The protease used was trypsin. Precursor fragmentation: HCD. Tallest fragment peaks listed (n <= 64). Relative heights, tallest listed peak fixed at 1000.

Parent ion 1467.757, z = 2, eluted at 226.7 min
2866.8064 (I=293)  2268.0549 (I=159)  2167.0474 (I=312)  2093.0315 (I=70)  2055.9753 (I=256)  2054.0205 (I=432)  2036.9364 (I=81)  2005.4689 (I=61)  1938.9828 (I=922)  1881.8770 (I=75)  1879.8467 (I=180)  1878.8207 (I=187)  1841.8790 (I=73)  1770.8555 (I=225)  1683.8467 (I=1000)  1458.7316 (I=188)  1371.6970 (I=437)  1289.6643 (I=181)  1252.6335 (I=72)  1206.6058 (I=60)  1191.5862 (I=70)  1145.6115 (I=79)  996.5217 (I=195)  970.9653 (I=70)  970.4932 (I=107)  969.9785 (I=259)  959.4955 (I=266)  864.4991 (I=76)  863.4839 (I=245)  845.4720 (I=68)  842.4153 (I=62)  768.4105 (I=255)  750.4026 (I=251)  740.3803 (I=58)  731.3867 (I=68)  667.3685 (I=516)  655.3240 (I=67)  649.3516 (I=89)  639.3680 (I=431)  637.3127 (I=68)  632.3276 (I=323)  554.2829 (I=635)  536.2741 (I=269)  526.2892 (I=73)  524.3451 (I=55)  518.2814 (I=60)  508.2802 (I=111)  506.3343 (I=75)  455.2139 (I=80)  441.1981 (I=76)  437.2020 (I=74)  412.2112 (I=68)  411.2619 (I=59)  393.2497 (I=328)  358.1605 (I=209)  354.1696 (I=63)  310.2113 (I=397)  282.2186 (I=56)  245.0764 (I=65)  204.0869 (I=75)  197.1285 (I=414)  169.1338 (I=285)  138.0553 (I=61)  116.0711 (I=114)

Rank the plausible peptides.
EDLPVITIDPASPQSPESVDLVNEELK (prob. 99%)

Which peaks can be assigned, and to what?
1683.8467: y15
1938.9828: y18
554.2829: b5
667.3685: b6
1371.6970: y12
2054.0205: y19
639.3680: a6
197.1285: internal PV
310.2113: internal LPV
632.3276: y5
2167.0474: y20
169.1338: internal PV-CO
536.2741: b5-H2O
959.4955: y8
969.9785: y18++
768.4105: b7
750.4026: b7-H2O
863.4839: b8-H2O
1770.8555: y16
358.1605: b3
996.5217: b9
1458.7316: y13
649.3516: b6-H2O
2036.9364: y19-NH3
455.2139: b4
1145.6115: y10
437.2020: b4-H2O
526.2892: a5
1841.8790: y17
731.3867: y6
245.0764: b2
842.4153: y15++
518.2814: y4
411.2619: internal PVIT
524.3451: internal PVITI

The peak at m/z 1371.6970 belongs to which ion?
The peak at m/z 1371.6970 is the ion y12, which here means the last 12 residues (PESVDLVNEELK), charge 1+.

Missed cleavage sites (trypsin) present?
No site was missed.

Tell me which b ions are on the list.
b2, b3, b4, b5, b6, b7 and b9.

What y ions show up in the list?
y4, y5, y6, y8, y10, y12, y13, y15, y16, y17, y18, y19 and y20.